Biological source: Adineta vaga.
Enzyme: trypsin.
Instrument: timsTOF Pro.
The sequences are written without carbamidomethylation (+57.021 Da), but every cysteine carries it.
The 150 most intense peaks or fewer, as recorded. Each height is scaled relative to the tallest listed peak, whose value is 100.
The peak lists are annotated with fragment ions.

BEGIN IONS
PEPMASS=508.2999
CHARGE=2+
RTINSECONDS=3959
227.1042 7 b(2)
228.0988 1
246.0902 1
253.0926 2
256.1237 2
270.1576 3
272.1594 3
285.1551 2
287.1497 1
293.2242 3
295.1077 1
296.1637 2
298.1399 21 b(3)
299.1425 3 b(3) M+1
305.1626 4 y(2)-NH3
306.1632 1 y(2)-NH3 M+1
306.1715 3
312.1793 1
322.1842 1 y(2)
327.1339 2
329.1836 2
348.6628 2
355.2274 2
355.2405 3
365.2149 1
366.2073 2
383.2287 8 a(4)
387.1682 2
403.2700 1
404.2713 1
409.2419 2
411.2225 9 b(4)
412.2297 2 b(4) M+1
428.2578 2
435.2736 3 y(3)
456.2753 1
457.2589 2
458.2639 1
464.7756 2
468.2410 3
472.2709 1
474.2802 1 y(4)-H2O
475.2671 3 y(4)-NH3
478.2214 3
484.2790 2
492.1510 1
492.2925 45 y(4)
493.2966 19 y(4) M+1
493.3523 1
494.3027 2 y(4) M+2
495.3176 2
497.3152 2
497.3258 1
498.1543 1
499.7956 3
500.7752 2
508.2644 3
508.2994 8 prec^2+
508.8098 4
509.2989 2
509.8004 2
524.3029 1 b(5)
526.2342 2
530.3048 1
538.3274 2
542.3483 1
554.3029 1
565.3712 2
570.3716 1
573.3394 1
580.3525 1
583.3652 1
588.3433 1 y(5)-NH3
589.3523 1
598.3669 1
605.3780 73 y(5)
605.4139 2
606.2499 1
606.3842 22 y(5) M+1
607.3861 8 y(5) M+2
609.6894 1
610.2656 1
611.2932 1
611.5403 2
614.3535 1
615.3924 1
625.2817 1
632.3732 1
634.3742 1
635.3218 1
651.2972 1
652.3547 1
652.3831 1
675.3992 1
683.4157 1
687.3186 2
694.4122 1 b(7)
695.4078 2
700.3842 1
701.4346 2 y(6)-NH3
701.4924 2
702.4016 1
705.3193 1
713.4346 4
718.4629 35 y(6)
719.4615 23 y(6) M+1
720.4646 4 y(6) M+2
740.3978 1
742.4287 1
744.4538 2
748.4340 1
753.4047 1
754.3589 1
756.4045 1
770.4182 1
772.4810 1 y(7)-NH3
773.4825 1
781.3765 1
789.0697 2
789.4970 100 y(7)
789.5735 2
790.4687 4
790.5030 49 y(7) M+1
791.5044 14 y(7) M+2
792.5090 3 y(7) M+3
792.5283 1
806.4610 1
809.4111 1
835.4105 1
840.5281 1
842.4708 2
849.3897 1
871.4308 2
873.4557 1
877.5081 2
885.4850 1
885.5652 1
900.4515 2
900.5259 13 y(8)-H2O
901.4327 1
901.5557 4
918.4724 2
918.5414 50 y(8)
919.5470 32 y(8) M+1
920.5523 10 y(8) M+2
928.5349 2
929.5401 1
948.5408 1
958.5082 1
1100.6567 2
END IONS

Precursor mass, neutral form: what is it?
Neutral mass = 2 × (m/z − 1.00728) = 1014.585 Da.

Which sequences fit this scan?
1) PEAIIGIFR, 99%

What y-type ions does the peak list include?
y2, y3, y4, y5, y6, y7 and y8.

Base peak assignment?
m/z 789.4970 is identified as y(7), representing the last 7 residues (AIIGIFR), charge 1+.